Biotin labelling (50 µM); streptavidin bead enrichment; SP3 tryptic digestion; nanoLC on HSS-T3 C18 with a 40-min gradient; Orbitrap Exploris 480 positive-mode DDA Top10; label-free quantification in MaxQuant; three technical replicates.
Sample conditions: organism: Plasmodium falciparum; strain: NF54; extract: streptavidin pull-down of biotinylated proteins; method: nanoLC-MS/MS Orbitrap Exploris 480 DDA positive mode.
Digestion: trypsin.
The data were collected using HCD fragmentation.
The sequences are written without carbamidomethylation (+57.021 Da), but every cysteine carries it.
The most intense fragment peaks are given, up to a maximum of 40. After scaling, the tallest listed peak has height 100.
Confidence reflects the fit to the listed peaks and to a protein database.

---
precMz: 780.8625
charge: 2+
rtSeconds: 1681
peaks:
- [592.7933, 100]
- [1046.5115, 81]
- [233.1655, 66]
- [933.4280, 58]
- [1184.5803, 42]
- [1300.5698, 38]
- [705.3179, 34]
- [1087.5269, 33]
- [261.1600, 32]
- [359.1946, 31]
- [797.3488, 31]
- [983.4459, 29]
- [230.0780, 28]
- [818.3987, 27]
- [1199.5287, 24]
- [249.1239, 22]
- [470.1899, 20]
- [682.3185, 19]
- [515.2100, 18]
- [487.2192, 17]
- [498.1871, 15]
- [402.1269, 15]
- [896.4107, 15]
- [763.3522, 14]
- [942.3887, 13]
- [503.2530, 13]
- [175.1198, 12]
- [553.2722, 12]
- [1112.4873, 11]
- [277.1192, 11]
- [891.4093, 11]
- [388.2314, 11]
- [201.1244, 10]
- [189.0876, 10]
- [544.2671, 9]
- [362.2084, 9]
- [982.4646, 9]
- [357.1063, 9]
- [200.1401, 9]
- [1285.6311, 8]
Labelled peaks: y1 (175.1198) | y3 (388.2314) | y4 (503.2530) | y6 (705.3179) | y7 (818.3987) | y8 (933.4280) | y9 (1046.5115) | b4 (402.1269) | b5 (515.2100) | b5-NH3 (498.1871)
Leading candidate: GDDNIIDISDDNVR, very strong
Calculated monoisotopic mass: 1559.7063 Da
Mass error: +2.6 ppm
Bonds covered: 8 of 13
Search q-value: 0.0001
Measured neutral mass: 1559.710 Da
Order not fixed by the main ion series: G1-N4, S9-D10, N12-V13